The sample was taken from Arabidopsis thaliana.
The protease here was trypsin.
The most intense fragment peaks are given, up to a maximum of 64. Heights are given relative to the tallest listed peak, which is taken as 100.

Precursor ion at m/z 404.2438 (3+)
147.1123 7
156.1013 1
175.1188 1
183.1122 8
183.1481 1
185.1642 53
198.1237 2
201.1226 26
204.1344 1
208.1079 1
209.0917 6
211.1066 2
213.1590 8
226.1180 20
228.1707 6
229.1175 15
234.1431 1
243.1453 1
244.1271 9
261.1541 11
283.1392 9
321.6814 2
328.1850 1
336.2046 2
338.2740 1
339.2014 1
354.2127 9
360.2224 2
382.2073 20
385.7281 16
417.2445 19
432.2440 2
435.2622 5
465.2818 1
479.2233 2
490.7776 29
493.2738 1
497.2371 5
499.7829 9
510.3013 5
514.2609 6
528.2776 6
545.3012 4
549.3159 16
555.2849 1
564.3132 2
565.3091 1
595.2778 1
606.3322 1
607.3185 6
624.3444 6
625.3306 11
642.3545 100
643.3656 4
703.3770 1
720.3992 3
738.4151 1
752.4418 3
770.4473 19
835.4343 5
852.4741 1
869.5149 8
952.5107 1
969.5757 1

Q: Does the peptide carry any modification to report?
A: None.

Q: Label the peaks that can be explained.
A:
- y1, 147.1123
- y2, 261.1541
- y3, 360.2224
- y4, 417.2445
- y5, 545.3012
- y6, 642.3545
- y6(2+), 321.6814
- y7, 770.4473
- y7(2+), 385.7281
- y8, 869.5149
- y8(2+), 435.2622
- y9(2+), 499.7829
- y10(2+), 549.3159
- b2, 213.1590
- y2-H2O, 243.1453
- y2-NH3, 244.1271
- y5-NH3, 528.2776
- y6-NH3, 625.3306
- y9-H2O(2+), 490.7776
- a2, 185.1642
- PQ-CO internal, 198.1237
- VE-CO internal, 201.1226
- VE-H2O internal, 211.1066
- PQ internal, 226.1180
- VK internal, 228.1707
- VE internal, 229.1175
- PQG internal, 283.1392
- VEV internal, 328.1850
- KPQ internal, 354.2127
- PQGV internal, 382.2073

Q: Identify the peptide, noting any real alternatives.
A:
#1 LVEVKPQGVNK	high

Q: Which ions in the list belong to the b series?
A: b2.

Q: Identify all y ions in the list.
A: y1, y2, y3, y4, y5, y6, y7, y8, y9 and y10.